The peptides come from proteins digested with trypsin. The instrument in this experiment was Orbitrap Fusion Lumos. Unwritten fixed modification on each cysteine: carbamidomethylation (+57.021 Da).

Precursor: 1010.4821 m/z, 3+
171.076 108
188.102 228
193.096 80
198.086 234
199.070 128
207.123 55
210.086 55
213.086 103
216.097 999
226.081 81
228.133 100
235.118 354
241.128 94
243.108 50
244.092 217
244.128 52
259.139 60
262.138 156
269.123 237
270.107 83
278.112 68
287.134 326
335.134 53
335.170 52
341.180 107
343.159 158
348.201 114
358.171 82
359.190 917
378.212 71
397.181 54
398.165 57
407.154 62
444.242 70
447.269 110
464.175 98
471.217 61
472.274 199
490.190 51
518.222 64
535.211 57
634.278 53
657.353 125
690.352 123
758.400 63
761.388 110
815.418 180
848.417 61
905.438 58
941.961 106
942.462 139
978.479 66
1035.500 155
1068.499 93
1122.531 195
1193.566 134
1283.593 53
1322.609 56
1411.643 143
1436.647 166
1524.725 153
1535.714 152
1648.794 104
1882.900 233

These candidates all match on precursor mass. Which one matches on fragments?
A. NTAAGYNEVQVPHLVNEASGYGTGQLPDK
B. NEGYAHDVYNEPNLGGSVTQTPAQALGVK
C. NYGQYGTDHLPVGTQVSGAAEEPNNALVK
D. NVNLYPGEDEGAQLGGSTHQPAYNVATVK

A
How many b and y ions does each candidate match? 19 for A, 3 for B, 2 for C and 0 for D.

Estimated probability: 0.99
Peak labels: 262.14 (y2); 359.19 (y3); 472.27 (y4); 657.35 (y6); 758.40 (y7); 815.42 (y8); 978.48 (y9); 1035.50 (y10); 1122.53 (y11); 1193.57 (y12); 1322.61 (y13); 1436.65 (y14); 1535.71 (y15); 1648.79 (y16); 1882.90 (y18); 941.96 (y18++); 216.10 (b2); 287.13 (b3); 358.17 (b4); 244.13 (y2-H2O); 341.18 (y3-H2O); 198.09 (b2-H2O); 199.07 (b2-NH3); 269.12 (b3-H2O); 270.11 (b3-NH3); 397.18 (b5-H2O); 398.17 (b5-NH3); 188.10 (a2); 259.14 (a3); 207.12 (internal PH-CO); 213.09 (internal PD); 226.08 (internal NE-H2O); 228.13 (internal VQ); 235.12 (internal PH); 244.09 (internal NE); 278.11 (internal YN); 335.13 (internal GYN); 343.16 (internal NEV); 348.20 (internal PHL); 407.15 (internal YNE); 447.27 (internal VPHL); 464.18 (internal GYNE); 471.22 (internal NEVQ); 690.35 (internal PHLVNE); 942.46 (y18++ iso1)